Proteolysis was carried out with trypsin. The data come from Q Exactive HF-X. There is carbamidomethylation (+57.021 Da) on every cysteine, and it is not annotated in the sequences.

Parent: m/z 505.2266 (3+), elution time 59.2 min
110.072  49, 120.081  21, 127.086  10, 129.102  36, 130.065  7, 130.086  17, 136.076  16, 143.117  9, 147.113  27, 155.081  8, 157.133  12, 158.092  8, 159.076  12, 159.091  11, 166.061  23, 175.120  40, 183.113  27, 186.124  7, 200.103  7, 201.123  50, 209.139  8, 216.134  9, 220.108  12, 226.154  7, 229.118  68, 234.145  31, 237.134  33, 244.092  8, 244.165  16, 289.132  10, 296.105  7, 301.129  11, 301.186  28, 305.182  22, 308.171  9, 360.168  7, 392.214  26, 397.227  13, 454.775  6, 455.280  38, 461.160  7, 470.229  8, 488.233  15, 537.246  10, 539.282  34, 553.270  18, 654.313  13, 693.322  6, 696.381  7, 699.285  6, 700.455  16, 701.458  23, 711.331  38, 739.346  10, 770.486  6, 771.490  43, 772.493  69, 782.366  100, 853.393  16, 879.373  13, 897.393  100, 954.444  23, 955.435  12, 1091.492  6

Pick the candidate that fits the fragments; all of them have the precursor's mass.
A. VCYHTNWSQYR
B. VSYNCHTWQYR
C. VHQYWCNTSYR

Option A, VCYHTNWSQYR.

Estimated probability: 99%
Peak annotations: imm H at 110.072, y1 at 175.120, y7 at 954.444, y4 at 553.270, y6 at 853.393, imm Y at 136.076, imm W at 159.091, y8-H2O^2 at 537.246, y5 at 739.346, y1-NH3 at 158.092, y10-NH3^2 at 699.285, y8 at 1091.492